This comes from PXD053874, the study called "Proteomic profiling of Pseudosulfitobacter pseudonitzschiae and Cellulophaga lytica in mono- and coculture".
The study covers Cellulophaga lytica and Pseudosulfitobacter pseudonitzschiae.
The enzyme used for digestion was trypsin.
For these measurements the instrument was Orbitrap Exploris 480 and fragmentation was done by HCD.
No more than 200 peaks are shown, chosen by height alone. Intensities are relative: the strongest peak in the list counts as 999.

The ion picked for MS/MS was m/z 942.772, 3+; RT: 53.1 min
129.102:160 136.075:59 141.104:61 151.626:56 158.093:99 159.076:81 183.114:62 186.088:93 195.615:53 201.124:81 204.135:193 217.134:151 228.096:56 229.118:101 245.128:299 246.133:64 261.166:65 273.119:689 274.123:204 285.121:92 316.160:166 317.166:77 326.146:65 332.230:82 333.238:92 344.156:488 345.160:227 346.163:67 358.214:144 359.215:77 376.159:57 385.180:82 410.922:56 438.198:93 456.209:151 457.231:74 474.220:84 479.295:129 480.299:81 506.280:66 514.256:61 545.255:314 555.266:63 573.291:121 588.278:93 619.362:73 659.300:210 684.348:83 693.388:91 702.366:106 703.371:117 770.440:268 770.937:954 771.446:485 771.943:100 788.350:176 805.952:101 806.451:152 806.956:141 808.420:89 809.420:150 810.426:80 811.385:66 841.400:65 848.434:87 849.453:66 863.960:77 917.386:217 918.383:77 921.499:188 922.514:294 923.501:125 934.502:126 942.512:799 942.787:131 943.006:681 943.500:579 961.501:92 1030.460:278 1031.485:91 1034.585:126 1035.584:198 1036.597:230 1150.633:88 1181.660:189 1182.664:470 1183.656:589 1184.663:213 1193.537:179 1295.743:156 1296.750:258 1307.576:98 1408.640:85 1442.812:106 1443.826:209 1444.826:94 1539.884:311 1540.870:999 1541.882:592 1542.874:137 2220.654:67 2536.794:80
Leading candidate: EVSSAVSQAVSEMLTNYLEENPDDAK - 0.90
Modified residues: none | Formula: C118H188N30O48S | Calculated mass: 2825.2913 Da | Intensity explained: 14% | Backbone bonds with an ion: 11 of 25 | Protein: DNA gyrase subunit B (gyrB, F0RGC0) | Position in protein: 354-379 | Residues whose order the peaks leave open: E1-V2, S3-A5, S7-L14, P22-K26
Explained peaks:
545.255 y5
659.300 y6
788.350 y7
917.386 y8
1030.460 y9
1193.537 y10
1307.576 y11
1408.640 y12
229.118 b2
474.220 b5
573.291 b6
129.102 y1-H2O
385.180 b4-H2O
456.209 b5-H2O
841.400 b9-H2O
201.124 a2
136.075 Y immonium
918.383 y8 isotope
Probable co-eluting peptide: SANAPFIFLIDDVFKGK [z=2] - b2 159.076, y2 204.135, b3 273.119, y3 332.230, b4 344.156, y4 479.295, b6 588.278, y7 808.420, b8 848.434, y8 921.499, y9 1034.585, y10 1181.660